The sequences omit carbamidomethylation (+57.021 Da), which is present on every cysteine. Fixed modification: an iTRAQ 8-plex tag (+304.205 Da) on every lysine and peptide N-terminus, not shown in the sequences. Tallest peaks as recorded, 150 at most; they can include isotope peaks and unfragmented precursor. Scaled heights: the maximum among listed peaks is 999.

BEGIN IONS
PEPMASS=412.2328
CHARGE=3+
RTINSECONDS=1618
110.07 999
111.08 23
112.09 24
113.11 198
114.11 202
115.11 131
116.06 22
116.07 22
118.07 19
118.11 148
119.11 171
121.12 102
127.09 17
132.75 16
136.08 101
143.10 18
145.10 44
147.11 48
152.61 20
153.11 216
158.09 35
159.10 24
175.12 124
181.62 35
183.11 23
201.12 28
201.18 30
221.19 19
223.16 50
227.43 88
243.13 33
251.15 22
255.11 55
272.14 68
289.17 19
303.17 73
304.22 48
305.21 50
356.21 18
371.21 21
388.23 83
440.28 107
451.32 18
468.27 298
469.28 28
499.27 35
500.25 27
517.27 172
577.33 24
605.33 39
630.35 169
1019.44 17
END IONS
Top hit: YHIEVNR
Match probability: 98%
Lower-ranked matches: none
Modifications: only the fixed ones | Precursor error: -0.6 ppm | Neutral mass: 1233.677 Da
Marked peaks: 110.07 (imm H), 468.27 (b(1)), 114.11 (tag reporter), 113.11 (tag reporter), 517.27 (y(4)), 119.11 (tag reporter), 630.35 (y(5)), 118.11 (tag reporter), 115.11 (tag reporter), 175.12 (y(1)), 440.28 (a(1)), 121.12 (tag reporter), 136.08 (imm Y), 388.23 (y(3)), 303.17 (b(2)^2), 272.14 (y(2)-NH3), 223.16 (int(HI-CO)), 305.21 (tag ion), 605.33 (b(2)), 499.27 (y(4)-H2O), 158.09 (y(1)-NH3), 243.13 (int(IE)), 469.28 (b(1) 13C), 500.25 (y(4)-NH3), 577.33 (a(2)), 112.09 (imm R-NH3), 111.08 (imm H 13C), 251.15 (int(HI)), 371.21 (y(3)-NH3)

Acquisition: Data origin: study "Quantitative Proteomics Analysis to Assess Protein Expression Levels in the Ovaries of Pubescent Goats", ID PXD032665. Species sampled: Capra hircus. Experimental condition: strain: Anhui white goat; material: ovary; itraq mix: prepubertal and pubertal ovaries. The digesting enzyme was trypsin. Measurements were performed with Q Exactive HF as the instrument.